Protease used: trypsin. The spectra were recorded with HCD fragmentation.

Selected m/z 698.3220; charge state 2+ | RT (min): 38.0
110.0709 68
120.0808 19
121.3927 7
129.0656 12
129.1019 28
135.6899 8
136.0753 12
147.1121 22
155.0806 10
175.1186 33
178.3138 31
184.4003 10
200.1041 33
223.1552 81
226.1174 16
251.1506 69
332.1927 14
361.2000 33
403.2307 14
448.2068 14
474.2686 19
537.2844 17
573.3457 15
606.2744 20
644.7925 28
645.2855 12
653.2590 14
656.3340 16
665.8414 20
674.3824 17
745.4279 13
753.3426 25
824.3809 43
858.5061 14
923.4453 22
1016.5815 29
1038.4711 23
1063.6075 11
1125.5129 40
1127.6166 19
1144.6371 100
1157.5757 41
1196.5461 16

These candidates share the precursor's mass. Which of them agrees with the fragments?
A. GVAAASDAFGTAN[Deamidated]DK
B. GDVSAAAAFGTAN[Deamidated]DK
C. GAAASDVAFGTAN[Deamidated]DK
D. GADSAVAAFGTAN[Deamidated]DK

GAAASDVAFGTAN[Deamidated]DK (C). Counting the matched b and y ions gives 5 for A, 5 for B, 11 for C and 6 for D.

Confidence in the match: strong, 85%
Peak annotations:
F immonium	120.0808
b2	129.0656
y1-H2O	129.1019
y1	147.1121
b3	200.1041
y4	448.2068
y6	606.2744
y7	753.3426
y8	824.3809
y9	923.4453
y10	1038.4711
y11	1125.5129
y12	1196.5461